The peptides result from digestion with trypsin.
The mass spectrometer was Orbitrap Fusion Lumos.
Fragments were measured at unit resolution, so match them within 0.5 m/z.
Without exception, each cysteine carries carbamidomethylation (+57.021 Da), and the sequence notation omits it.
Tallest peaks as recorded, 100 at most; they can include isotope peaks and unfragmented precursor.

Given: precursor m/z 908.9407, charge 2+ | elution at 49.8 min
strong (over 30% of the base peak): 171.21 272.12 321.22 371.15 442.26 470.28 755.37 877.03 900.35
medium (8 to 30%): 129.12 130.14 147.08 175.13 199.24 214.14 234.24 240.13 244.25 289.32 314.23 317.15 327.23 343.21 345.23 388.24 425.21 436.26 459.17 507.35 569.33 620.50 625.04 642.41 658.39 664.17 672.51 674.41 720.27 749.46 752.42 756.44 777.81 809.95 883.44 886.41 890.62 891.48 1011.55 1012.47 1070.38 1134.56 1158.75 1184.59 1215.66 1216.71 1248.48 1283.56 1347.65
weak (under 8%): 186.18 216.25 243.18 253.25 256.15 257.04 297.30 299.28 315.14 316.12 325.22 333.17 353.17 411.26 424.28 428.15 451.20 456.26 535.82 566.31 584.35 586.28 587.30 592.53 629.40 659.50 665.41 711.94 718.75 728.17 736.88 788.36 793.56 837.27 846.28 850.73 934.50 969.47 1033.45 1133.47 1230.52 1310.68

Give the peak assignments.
{"147.08": "y1 +K", "234.24": "y2 +S", "321.22": "y3 +S", "436.26": "y4 +D", "507.35": "y5 +A", "620.50": "y6 +I", "749.46": "y7 +E", "886.41": "y8 +H", "1033.45": "y9 +M[Oxidation]", "1134.56": "y10 +T", "1248.48": "y11 +N", "625.04": "y11(2+)", "1347.65": "y12 +V", "674.41": "y12(2+)", "752.42": "y14(2+) +GV", "809.95": "y15(2+) +D", "199.24": "b2 +VV", "314.23": "b3 +D", "371.15": "b4 +G", "470.28": "b5 +V", "569.33": "b6 +V", "1310.68": "b12", "129.12": "y1-H2O", "216.25": "y2-H2O", "1230.52": "y11-H2O", "353.17": "b4-H2O", "171.21": "a2", "343.21": "a4", "442.26": "a5", "900.35": "p-H2O(2+)"}

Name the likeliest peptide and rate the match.
VVDGVVNTM[Oxidation]HEIADSSK [secure]

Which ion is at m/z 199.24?
The ion b2 accounts for m/z 199.24: the first 2 residues (VV), charge 1+.

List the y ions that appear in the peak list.
y1, y2, y3, y4, y5, y6, y7, y8, y9, y10, y11, y12, y14 and y15.

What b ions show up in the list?
b2, b3, b4, b5, b6 and b12.

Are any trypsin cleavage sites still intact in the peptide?
Count: 0.